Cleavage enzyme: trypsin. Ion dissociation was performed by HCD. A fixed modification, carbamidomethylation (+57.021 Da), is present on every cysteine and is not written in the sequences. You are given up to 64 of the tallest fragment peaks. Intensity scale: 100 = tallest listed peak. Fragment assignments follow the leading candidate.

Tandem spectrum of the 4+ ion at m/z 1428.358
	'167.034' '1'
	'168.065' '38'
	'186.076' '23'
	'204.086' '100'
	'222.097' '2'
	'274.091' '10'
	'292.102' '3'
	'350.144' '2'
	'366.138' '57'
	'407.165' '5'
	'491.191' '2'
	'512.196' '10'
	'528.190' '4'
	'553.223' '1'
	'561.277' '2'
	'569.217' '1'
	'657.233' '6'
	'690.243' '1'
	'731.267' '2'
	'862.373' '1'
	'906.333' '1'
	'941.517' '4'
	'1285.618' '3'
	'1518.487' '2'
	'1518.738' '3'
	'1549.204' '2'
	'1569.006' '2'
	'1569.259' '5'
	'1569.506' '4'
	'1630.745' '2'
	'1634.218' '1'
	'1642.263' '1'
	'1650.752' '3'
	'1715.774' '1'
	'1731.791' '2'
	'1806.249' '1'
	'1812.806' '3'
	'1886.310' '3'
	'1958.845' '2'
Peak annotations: no assignments
ID: none found